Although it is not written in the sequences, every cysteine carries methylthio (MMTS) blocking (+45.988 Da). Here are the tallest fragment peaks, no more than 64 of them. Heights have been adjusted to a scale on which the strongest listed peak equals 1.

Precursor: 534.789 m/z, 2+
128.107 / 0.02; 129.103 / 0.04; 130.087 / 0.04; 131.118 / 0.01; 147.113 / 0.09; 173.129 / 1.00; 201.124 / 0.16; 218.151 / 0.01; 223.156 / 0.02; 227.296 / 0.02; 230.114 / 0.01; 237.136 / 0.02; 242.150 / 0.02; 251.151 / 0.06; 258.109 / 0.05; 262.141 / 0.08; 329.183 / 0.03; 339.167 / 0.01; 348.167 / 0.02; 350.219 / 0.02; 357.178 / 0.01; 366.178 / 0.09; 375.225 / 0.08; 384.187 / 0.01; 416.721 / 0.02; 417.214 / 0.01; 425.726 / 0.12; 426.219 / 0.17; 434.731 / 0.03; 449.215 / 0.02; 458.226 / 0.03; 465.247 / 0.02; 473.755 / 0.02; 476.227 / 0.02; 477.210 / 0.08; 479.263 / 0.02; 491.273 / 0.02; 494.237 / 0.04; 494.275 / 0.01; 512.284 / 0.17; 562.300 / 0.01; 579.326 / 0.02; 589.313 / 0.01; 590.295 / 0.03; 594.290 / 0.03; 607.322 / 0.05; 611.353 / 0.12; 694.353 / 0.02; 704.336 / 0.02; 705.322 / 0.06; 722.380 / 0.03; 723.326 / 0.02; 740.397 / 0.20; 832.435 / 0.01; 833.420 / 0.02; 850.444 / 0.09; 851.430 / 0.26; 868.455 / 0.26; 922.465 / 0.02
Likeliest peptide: SLQEVHLDK
How sure: very high
Theoretical neutral mass: 1067.5611 Da; Neutral mass: 1067.563 Da; Stretches of unproven order: none
Marked peaks:
y1 147.113
y2 262.141
y3 375.225
y4 512.284
y5 611.353
y6 740.397
y7 868.455
y7 2+ 434.731
y8 2+ 491.273
b2 201.124
b3 329.183
b4 458.226
b6 694.353
b8 922.465
y1-H2O 129.103
y1-NH3 130.087
y4-H2O 494.275
y6-H2O 722.380
y7-H2O 850.444
y7-NH3 851.430
y7-H2O 2+ 425.726
y7-NH3 2+ 426.219
b6-NH3 2+ 339.167
a2 173.129
internal HL-CO 223.156
internal QE-CO 230.114
internal VH 237.136
internal LQ 242.150
internal HL 251.151
internal QE 258.109
internal EVH-H2O 348.167
internal VHL 350.219
internal QEV 357.178
internal EVH 366.178
internal VHLD 465.247
internal EVHL 479.263
internal QEVH 494.237

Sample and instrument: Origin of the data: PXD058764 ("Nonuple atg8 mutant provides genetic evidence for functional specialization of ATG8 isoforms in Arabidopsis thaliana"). Species: Arabidopsis thaliana. Conditions of this sample: strain: Col-0; material: seedlings, 7-day-old; extract: streptavidin pull-down of biotinylated proteins, on-bead trypsin digest. The digestion used trypsin. Mass spectrometer Orbitrap Exploris 480, fragmentation HCD.